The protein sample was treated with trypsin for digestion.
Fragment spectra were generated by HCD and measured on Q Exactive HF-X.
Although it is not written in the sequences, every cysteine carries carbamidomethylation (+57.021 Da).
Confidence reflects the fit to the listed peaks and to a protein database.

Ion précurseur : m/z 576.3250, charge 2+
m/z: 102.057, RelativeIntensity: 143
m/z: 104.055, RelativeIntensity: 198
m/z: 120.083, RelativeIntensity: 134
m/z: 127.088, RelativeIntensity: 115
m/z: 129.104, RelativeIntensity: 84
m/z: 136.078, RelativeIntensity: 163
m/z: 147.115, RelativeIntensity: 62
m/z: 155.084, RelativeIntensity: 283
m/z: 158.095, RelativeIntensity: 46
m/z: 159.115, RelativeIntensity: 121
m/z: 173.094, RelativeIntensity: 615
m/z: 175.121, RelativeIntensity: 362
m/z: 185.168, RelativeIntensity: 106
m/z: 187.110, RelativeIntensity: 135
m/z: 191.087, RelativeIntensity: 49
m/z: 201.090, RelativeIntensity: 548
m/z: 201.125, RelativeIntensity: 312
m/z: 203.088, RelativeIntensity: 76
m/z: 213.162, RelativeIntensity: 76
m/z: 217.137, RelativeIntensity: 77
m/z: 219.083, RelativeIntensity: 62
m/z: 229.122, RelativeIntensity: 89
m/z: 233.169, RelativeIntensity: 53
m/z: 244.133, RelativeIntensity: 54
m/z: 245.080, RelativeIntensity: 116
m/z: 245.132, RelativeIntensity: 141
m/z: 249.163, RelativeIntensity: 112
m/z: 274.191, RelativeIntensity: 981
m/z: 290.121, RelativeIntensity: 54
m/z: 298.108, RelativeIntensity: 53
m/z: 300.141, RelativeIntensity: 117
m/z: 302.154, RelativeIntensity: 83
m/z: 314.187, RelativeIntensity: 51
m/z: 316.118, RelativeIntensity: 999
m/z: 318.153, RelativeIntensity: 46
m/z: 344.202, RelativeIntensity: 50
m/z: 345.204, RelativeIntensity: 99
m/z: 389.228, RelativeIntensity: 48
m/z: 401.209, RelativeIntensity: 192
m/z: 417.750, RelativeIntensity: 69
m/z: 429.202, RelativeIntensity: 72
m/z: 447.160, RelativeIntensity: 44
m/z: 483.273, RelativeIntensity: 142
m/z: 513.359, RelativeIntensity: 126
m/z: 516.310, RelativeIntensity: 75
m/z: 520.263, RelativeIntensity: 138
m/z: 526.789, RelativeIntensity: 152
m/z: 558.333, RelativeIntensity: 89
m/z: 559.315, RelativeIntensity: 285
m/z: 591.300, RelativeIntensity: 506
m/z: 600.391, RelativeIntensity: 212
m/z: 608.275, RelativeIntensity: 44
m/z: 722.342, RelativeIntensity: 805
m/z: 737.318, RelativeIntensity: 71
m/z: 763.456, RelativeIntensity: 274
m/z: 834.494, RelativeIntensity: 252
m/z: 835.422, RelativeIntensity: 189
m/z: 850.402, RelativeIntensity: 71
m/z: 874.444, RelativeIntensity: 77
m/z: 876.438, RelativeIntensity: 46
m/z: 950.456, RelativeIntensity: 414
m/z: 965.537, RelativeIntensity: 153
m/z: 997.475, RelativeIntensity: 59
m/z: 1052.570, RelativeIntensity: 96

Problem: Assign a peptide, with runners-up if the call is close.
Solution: VSMAYSPLKR
Assignment confidence: confident, 99%

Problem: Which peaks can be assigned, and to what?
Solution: 175.121: y1; 763.456: y6; 834.494: y7; 600.391: y5; 104.055: imm(M); 136.078: imm(Y); 965.537: y8; 526.789: y9^2; 483.273: y8^2; 187.110: b2; 513.359: y4; 159.115: a2; 300.141: b3-18; 1052.570: y9; 417.750: y7^2; 290.121: SMA internal; 158.095: y1-17; 318.153: b3

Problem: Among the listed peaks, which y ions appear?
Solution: y1, y4, y5, y6, y7, y8 and y9.

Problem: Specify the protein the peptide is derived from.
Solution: Aldo/keto reductase (CKN69_01795, A0A2R7ZZE3, Carnobacterium divergens), residues 189 to 198; it is shared, with other genes numbering 1.